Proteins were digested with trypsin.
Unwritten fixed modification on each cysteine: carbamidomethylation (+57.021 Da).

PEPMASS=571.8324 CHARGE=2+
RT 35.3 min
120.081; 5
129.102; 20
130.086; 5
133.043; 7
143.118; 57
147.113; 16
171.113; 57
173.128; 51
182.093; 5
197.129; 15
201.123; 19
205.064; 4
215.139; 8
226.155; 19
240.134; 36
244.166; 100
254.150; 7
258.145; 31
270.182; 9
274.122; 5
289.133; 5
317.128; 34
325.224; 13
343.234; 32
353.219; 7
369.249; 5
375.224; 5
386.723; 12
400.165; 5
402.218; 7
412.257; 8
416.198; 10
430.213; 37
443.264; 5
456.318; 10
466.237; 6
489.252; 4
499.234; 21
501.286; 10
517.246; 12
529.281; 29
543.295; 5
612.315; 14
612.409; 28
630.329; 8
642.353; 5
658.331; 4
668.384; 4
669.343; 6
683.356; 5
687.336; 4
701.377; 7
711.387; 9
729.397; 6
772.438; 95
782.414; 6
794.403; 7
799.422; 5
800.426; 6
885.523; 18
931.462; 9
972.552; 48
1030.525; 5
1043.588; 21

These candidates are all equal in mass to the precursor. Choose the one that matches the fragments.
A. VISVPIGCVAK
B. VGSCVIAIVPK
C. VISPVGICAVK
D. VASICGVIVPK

Option: D; peptide: VASICGVIVPK.

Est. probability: 99%
Fragment annotation: y1 (147.113) | y2 (244.166) | y3 (343.234) | y4 (456.318) | y6 (612.409) | y7 (772.438) | y7^2+ (386.723) | y8 (885.523) | y8^2+ (443.264) | y9 (972.552) | y10 (1043.588) | b2 (171.113) | b3 (258.145) | b8 (800.426) | y1-H2O (129.102) | y1-NH3 (130.086) | y2-H2O (226.155) | y3-H2O (325.224) | b3-H2O (240.134) | b4-H2O (353.219) | b7-H2O (669.343) | a2 (143.118) | int(SI-CO) (173.128) | int(VP) (197.129) | int(SI) (201.123) | int(GVI) (270.182) | int(IC) (274.122) | int(CGV) (317.128) | int(GVIV) (369.249) | int(ICGV) (430.213) | C(cam) immonium (133.043)